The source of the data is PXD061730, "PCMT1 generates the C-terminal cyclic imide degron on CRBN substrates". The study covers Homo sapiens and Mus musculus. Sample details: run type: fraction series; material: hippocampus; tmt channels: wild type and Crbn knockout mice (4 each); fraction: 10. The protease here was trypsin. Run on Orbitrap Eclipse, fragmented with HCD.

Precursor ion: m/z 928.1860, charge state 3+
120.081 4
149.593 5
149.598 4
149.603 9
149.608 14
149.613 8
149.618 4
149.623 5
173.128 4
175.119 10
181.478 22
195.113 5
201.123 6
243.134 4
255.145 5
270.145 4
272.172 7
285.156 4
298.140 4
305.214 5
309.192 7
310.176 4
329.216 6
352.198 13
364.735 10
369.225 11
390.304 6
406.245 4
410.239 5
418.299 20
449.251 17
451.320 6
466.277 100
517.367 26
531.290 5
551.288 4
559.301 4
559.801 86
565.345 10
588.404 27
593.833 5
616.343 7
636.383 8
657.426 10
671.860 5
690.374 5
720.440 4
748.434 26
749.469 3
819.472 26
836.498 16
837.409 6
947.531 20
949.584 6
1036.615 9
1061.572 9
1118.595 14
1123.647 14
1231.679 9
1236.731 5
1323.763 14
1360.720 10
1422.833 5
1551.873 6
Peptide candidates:
  [TMTpro]-LVAC[Carbamidomethyl]AQNGLEVSLSSLSLAVPPPR [secure]
Modified residues: a TMTpro tag on the N-terminus and carbamidomethylation on C4 | Chemical formula: C116[13C]7H209N31[15N]2O37S | Intensity explained: 66% | From protein: Epidermal growth factor receptor substrate 15 (Eps15, P42567) | Protein positions: 79-102 | Taxon: Mus musculus | Precursor neutral mass: 2781.536 Da | Order not shown by the fragments: none
Fragment matches: 173.128 = int. SL-28 | 175.119 = y(1) | 195.113 = int. PP | 201.123 = int. SL | 243.134 = int. LE | 255.145 = y(2)-17 | 272.172 = y(2) | 285.156 = int. NGL | 305.214 = cleaved tag | 352.198 = y(3)-17 | 369.225 = y(3) | 390.304 = a(1) | 410.239 = y(8)-17^2+ | 418.299 = b(1) | 449.251 = y(4)-17 | 466.277 = y(4) | 517.367 = b(2) | 565.345 = y(5) | 588.404 = b(3) | 636.383 = y(6) | 720.440 = a(4) | 748.434 = b(4) | 749.469 = y(7) | 819.472 = b(5) | 836.498 = y(8) | 947.531 = b(6) | 949.584 = y(9) | 1036.615 = y(10) | 1061.572 = b(7) | 1118.595 = b(8) | 1123.647 = y(11) | 1231.679 = b(9) | 1236.731 = y(12) | 1323.763 = y(13) | 1360.720 = b(10) | 1422.833 = y(14) | 1551.873 = y(15)